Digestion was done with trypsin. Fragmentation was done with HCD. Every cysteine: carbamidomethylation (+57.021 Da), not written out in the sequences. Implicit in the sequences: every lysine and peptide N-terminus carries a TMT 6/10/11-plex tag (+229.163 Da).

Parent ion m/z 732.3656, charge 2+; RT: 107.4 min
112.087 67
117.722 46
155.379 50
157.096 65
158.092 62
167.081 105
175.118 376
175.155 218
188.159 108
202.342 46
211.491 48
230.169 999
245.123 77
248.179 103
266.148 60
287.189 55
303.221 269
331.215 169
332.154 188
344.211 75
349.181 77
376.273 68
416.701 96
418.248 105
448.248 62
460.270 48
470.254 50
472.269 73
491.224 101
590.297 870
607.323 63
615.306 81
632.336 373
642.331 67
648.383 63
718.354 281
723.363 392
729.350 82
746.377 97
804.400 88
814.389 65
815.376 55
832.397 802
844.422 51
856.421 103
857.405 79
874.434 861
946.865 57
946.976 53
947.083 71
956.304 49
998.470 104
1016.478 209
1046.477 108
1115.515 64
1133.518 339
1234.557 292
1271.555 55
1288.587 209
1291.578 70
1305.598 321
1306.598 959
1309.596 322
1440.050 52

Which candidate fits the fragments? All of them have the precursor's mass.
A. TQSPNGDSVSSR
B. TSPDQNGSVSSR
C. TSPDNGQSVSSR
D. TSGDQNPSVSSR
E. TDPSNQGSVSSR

(D)

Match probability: 99%
Peaks accounted for: 112.087: Imm-R-NH3, 158.092: y1-NH3, 175.118: y1, 230.169: intact tag, 245.123: y2-NH3, 303.221: a1, 331.215: b1, 332.154: y3-NH3, 349.181: y3, 418.248: b2, 448.248: y4, 590.297: b4, 615.306: y6-NH3, 632.336: y6, 718.354: b5, 723.363: precursor-H2O(2+), 729.350: y7-NH3, 746.377: y7, 804.400: a6, 814.389: b6-H2O, 815.376: b6-NH3, 832.397: b6, 856.421: y8-H2O, 857.405: y8-NH3, 874.434: y8, 998.470: b8-H2O, 1016.478: b8, 1046.477: y10, 1133.518: y11